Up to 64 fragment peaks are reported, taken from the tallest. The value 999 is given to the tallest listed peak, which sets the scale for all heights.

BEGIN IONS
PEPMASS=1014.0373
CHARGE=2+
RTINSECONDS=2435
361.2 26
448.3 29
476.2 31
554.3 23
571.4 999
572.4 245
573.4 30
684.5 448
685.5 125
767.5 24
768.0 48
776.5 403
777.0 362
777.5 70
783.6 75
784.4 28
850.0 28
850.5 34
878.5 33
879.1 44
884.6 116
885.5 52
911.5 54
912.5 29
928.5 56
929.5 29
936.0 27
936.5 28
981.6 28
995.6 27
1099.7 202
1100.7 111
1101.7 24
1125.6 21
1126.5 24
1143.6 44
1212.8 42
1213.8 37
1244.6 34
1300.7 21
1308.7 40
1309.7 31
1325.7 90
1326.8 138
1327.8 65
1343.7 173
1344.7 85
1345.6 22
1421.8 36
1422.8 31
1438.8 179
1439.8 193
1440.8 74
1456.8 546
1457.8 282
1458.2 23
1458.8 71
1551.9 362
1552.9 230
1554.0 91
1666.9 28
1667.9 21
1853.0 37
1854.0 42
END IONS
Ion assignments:
361.2: y2 +WR
571.4: y4 +PL
684.5: y5 +L
783.6: y6 +V
884.6: y7 +T
1099.7: y9 +SQ
1212.8: y10 +L
1326.8: y11 +N
1551.9: y13 +PQ
776.5: y13²⁺
850.0: y14²⁺ +F
878.5: y15²⁺ +G
936.0: y16²⁺ +D
476.2: b5
928.5: b9
1143.6: b11 +SQ
1244.6: b12 +T
1343.7: b13 +V
1456.8: b14 +L
1666.9: b16 +PL
1853.0: b17 +W
554.3: y4-NH3
995.6: y8-NH3
911.5: b9-NH3
1125.6: b11-H2O
1126.5: b11-NH3
1325.7: b13-H2O
1438.8: b14-H2O
1439.8: b14-NH3
448.3: a5
572.4: y4 isotope
685.5: y5 isotope
784.4: y6 isotope
885.5: y7 isotope
912.5: b9-NH3 isotope
929.5: b9 isotope
1100.7: y9 isotope
1213.8: y10 isotope
1327.8: y11 isotope
1344.7: b13 isotope
1440.8: b14-NH3 isotope
1457.8: b14 isotope
1552.9: y13 isotope
1667.9: b16 isotope
Top candidate: GVDGFPQNLSQTVLPLWR
Match confidence: near certain, 99%
Elemental formula: C93H143N25O26 | Cleavages seen: 13 of 17 | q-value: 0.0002 | Source protein: Extracellular solute-binding protein, family 5 (Blon_2012, B7GUD3) | Position in protein: 532-549 | Taxon: Bifidobacterium longum | Measured neutral mass: 2026.060 Da | Residues the ladder does not order: G1-V2, P6-Q7, S10-Q11, P15-L16

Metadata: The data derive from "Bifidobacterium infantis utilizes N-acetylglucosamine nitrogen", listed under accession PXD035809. Species in the dataset: Bifidobacterium longum subsp. infantis and Bifidobacterium longum subsp. infantis ATCC 15697 = JCM 1222 = DSM 20088. Mid-exponential cell pellets, PBS-washed, lysed in SDS and sonicated; S-Trap reduction, alkylation and trypsin digestion; ZipTip C18 cleanup; Easy-nLC 1000 nanoLC on Orbitrap Fusion, label-free, PEAKS search with 15N as a variable modification. Experimental condition: strain: ATCC 15697 (UMA 272); material: cells; medium: modified MRS with L-cysteine 0.03% only; time: mid-exponential phase. Digest: trypsin. Data acquired on Orbitrap Fusion. MS2 resolution: low (0.5 m/z tolerance).